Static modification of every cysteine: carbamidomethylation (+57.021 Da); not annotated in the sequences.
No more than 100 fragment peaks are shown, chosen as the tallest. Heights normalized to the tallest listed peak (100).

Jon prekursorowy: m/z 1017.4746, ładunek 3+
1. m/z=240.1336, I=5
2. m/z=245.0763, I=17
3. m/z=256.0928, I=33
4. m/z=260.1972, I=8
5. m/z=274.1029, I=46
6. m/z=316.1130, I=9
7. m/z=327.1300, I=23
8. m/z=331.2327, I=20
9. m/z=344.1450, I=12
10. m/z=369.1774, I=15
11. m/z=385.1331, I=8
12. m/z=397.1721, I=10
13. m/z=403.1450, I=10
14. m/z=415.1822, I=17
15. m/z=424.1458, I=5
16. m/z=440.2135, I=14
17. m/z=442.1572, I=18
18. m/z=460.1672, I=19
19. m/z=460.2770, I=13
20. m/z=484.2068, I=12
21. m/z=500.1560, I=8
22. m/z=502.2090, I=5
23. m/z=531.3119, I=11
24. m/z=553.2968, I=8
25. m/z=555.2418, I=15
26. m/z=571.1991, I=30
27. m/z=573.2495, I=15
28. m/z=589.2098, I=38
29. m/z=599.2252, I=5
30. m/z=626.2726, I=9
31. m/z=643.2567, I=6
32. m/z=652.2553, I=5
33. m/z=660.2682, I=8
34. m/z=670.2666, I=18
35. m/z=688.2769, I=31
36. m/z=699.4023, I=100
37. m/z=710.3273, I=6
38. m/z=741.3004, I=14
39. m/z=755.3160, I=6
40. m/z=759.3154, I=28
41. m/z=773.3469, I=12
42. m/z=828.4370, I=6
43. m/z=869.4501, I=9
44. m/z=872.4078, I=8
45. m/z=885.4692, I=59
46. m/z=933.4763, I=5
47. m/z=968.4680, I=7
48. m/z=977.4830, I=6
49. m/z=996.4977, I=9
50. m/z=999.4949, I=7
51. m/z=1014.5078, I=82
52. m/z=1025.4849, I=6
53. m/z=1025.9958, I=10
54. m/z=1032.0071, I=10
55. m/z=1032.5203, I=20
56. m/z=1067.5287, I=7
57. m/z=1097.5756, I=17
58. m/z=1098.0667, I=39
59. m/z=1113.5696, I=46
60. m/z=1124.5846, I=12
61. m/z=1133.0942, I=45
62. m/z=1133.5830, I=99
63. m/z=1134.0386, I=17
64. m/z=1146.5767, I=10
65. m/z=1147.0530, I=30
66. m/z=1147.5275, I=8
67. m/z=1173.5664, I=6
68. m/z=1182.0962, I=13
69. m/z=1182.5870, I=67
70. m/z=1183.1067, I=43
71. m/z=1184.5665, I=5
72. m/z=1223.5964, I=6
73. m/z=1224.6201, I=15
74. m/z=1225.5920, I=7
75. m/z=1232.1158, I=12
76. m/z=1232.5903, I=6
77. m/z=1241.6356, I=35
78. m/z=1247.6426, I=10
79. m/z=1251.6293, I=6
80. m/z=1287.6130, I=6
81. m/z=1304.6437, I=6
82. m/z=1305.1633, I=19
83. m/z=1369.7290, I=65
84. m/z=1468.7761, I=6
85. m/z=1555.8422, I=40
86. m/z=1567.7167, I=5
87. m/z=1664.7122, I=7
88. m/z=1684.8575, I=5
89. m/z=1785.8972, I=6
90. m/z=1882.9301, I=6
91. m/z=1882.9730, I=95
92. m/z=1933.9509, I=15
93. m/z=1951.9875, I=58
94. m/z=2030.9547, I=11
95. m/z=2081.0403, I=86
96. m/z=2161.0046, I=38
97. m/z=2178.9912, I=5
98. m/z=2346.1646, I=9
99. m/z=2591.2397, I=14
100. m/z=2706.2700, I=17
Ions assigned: 240.1336 is internal PAA; 245.0763 is internal DE; 256.0928 is b3-H2O; 260.1972 is y2; 274.1029 is b3; 316.1130 is internal ADE; 327.1300 is b4-H2O; 331.2327 is y3; 344.1450 is internal DEV; 369.1774 is internal EPAA; 403.1450 is internal SADE; 415.1822 is internal ADEV; 440.2135 is internal PAAEA; 442.1572 is b5-H2O; 460.1672 is b5; 460.2770 is y4; 531.3119 is y5; 553.2968 is internal PAAEAL; 571.1991 is b6-H2O; 589.2098 is b6; 670.2666 is b7-H2O; 688.2769 is b7; 699.4023 is y7; 741.3004 is b8-H2O; 759.3154 is b8; 828.4370 is y8; 872.4078 is b9; 885.4692 is y9; 933.4763 is y18-NH3++; 996.4977 is y10-H2O; 1014.5078 is y10; 1025.4849 is y19++; 1097.5756 is y21-H3PO4++; 1113.5696 is y11; 1133.0942 is y22-H3PO4++; 1173.5664 is y22-NH3++; 1224.6201 is y12-NH3; 1241.6356 is y12; 1287.6130 is y24-NH3++; 1304.6437 is y25-H3PO4++; 1369.7290 is y13; 1555.8422 is y15; 1684.8575 is y16; 1785.8972 is y17; 1882.9730 is y18; 1951.9875 is y19-H3PO4; 2081.0403 is y20-H3PO4; 2161.0046 is y20-H2O; 2178.9912 is y20; 2591.2397 is y24; 2706.2700 is y25
Candidate: DASADEVALES[Phospho]PTESVKQVEGEPAAEALK
Estimated confidence: 95%
Modified residues: phosphorylation on S11; Calculated monoisotopic mass: 3049.4017 Da; Precursor error: +0.1 ppm; Precursor neutral mass: 3049.402 Da

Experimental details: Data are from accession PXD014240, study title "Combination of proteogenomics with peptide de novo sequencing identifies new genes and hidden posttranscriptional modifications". Taxon: Sordaria macrospora. Digestion protease: trypsin.